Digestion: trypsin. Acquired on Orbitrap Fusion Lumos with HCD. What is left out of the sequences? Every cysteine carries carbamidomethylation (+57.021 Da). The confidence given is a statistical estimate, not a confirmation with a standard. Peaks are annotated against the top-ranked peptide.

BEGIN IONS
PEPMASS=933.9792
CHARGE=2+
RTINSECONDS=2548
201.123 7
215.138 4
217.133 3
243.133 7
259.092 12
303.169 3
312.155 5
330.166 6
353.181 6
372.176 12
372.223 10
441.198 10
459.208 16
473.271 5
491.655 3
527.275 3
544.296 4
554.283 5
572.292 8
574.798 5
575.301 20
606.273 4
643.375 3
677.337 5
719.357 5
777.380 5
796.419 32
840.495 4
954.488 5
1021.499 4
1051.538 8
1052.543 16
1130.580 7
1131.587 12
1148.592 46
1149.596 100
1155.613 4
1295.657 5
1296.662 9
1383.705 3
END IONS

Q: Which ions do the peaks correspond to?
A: 1148.59: y12; 796.42: y8; 459.21: b4; 259.09: int EE; 372.18: int LEE; 372.22: y4; 441.20: b4-H2O; 1051.54: y11; 572.29: b5; 201.12: b2; 243.13: int LE; 1130.58: y12-H2O; 330.17: b3; 353.18: int PPGT; 473.27: y5; 574.80: y12²⁺; 954.49: y10; 719.36: b6; 554.28: b5-H2O; 1295.66: y13; 312.16: b3-H2O; 544.30: a5; 215.14: int LE-CO

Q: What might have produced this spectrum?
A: SLEELFPPGTPPETPAGK
Confidence in the match: very high, 99%

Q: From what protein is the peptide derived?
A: tRNA-splicing endonuclease subunit sen54-like protein (CTHT_0005240, G0RY34, Chaetomium thermophilum), residues 208 to 225.

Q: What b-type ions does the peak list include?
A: b2, b3, b4, b5 and b6.

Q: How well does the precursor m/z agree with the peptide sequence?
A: Against the calculated m/z of 933.9778, the error is +1.5 ppm.

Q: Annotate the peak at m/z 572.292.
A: At m/z 572.292: b5, corresponding to the first 5 residues (SLEEL), charge 1+.